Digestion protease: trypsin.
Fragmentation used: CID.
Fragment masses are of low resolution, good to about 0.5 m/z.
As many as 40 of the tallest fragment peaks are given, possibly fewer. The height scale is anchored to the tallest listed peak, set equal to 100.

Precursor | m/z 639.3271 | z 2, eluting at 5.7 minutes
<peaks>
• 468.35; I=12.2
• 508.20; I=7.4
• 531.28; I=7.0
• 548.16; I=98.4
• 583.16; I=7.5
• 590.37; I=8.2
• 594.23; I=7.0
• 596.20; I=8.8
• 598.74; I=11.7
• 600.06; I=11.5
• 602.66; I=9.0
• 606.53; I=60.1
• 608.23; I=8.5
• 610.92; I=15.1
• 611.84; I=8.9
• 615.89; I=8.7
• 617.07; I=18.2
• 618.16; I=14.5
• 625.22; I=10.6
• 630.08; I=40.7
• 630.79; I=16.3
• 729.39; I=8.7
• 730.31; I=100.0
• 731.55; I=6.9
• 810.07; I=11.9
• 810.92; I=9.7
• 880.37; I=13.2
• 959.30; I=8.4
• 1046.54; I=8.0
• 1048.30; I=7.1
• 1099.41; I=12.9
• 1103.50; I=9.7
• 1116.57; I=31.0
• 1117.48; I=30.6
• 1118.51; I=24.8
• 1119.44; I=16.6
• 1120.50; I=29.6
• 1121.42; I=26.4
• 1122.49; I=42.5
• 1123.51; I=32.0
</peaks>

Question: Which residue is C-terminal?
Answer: Arginine, i.e. R.

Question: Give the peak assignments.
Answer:
730.31 → b3
548.16 → y5
630.08 → parent-H2O++
468.35 → b1
1103.50 → b7
959.30 → b5
1046.54 → b6
531.28 → y5-NH3

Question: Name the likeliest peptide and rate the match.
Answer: [iTRAQ8plex]-YFDTQSGR (confidence 95%)